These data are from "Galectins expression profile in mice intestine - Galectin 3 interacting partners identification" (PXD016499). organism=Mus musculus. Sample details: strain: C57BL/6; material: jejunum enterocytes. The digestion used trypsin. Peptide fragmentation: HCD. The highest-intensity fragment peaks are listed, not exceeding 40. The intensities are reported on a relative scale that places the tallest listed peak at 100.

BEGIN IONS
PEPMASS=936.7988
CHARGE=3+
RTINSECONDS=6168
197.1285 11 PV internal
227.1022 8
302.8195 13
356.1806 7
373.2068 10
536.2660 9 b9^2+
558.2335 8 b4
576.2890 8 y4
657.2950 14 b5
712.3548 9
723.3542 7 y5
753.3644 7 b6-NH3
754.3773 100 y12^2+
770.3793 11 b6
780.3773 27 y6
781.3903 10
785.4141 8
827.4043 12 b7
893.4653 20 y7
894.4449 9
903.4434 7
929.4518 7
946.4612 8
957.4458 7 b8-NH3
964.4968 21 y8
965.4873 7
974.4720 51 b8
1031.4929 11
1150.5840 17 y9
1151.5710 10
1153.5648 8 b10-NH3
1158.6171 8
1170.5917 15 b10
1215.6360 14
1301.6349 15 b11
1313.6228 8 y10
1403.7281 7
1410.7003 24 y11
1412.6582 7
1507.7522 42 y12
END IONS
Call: QYHEVIGFPVMPPYWALGFQLC(+57.02)R 99%
Modifications: carbamidomethylation on C22; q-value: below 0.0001; From protein: Sucrase-isomaltase, intestinal (Sis, F8VQM5); Location: 1199-1221; Taxon: Mus musculus